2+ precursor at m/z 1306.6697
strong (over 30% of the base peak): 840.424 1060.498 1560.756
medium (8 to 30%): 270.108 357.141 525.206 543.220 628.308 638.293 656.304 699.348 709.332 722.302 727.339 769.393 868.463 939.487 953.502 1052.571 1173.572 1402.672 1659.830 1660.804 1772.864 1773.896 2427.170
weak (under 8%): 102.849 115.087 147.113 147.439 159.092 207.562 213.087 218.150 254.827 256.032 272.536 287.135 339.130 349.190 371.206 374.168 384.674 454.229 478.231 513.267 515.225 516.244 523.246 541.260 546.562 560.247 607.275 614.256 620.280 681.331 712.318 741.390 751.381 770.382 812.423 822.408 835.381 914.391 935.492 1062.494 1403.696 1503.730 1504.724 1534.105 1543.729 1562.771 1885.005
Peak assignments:
147.113,y1
159.092,imm W
213.087,internal PD
218.150,y2
270.108,internal PDG
349.190,y3
357.141,internal PDGS
454.229,b5
478.231,y4
513.267,a6
523.246,b6-18
541.260,b6
543.220,internal PDGSW
607.275,y5
656.304,internal PDGSWI
699.348,a7
709.332,b7-18
712.318,internal PQLDEE
722.302,y6
727.339,b7
812.423,a8
822.408,b8-18
835.381,y7
840.424,b8
935.492,b9-18
953.502,b9
1052.571,b10
1060.498,y9
1173.572,y10
1402.672,y12
1503.730,y13
1504.724,y13 13C
1543.729,y14-17
1560.756,y14
1659.830,y15
Best match: ALPDGSWIIVGTTQLPQLDEEMAK [99%]
PTMs: none
Chemical formula: C116H186N28O38S
Error: +1.7 ppm
Bond coverage: 17 of 23
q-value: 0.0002
Protein match: MIP05510p (CG12973, Q9VP43)
Organism: Drosophila melanogaster
Precursor neutral mass: 2611.325 Da

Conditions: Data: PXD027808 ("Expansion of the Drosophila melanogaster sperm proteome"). Organism: Drosophila melanogaster. Sample conditions: strain: w1118; material: sperm from seminal vesicles; time: 7 days old; medium: cornmeal medium. Digested with trypsin. Acquisition instrument: Q Exactive.